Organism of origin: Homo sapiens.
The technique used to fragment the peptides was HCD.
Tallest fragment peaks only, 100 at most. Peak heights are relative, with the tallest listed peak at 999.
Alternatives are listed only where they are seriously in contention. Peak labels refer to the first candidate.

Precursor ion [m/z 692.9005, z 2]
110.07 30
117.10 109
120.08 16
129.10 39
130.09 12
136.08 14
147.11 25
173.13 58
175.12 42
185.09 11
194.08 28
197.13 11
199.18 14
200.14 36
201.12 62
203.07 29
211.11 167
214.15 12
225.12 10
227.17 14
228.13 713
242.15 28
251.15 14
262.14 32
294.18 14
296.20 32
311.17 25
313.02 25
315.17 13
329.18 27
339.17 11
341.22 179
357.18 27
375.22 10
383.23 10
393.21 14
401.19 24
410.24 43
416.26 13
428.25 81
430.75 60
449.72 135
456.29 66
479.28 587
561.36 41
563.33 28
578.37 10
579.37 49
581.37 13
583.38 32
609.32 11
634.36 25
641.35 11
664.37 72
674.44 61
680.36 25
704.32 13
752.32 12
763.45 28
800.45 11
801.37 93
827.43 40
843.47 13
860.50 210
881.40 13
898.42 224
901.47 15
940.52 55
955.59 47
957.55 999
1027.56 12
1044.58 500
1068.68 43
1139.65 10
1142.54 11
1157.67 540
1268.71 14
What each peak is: 120.08 Imm-F; 173.13 int(LS-CO); 175.12 y_1; 185.09 int(SP); 197.13 int(PV); 200.14 a_2; 201.12 int(LS); 211.11 b_2-NH3; 214.15 int(QL-CO); 228.13 b_2; 242.15 int(QL); 294.18 int(PPV); 311.17 int(QLS-H2O); 329.18 int(QLS); 341.22 b_3; 410.24 b_4-H2O; 416.26 y_3; 428.25 b_4; 430.75 y_7^2; 479.28 y_8^2; 563.33 y_4; 634.36 y_11-H2O^2; 664.37 y_5; 763.45 y_6; 843.47 y_7-NH3; 860.50 y_7; 940.52 y_8-NH3; 957.55 y_8; 1027.56 y_9-NH3; 1044.58 y_9; 1139.65 y_10-H2O; 1157.67 y_10; 1268.71 y_11-NH3
Possible sequences: {"VQLSPPVTFQLR": 0.99}
Mods: none | Share of listed intensity explained: 76% | Organism: Homo sapiens | Observed mass: 1383.786 Da | Stretches of unproven order: V1-Q2, Q10-L11